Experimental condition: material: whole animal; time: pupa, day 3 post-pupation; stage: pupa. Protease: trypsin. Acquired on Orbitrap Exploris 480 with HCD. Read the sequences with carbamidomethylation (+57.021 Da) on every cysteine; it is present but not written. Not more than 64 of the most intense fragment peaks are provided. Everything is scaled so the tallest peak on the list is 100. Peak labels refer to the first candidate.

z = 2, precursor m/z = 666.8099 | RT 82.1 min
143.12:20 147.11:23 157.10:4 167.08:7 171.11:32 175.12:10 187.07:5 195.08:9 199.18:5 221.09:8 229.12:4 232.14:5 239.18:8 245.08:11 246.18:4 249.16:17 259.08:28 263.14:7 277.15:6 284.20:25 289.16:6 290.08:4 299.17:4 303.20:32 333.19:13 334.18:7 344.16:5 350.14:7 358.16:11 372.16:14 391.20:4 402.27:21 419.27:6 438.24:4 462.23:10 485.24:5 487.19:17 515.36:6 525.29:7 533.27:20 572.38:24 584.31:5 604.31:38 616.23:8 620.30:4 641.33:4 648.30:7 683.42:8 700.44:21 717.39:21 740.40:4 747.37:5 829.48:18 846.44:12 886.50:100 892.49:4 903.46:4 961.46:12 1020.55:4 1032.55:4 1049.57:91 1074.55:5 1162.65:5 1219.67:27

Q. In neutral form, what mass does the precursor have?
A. Result 1331.605 Da; calc: (m/z − 1.00728) × 2.

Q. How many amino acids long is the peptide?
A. The peptide has 12 residues.

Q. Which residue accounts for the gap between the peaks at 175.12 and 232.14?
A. The distance between the peaks is 57.02, which fits the residue mass of glycine (G), 57.02.

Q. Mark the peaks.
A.
  175.12 y1
  195.08 b2-CH4SO
  232.14 y2
  259.08 b2
  333.19 y3
  344.16 a3
  358.16 int LDE
  372.16 b3
  462.23 y4
  487.19 b4
  533.27 y5
  604.31 y6
  616.23 b5
  717.39 y7
  846.44 y8
  961.46 y9
  1074.55 y10

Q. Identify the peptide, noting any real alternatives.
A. (pyro)-QM(ox)LDELAAETGR
Confidence: very high
Probable co-eluting peptide: IGIYGEQGLVGVK (2+), giving y1 147.11, b2 171.11, y2 246.18, b3 284.20, y3 303.20, y4 402.27, y5 515.36, y6 572.38, y7 700.44, y8 829.48, y9 886.50, y10 1049.57, y11 1162.65, y12 1219.67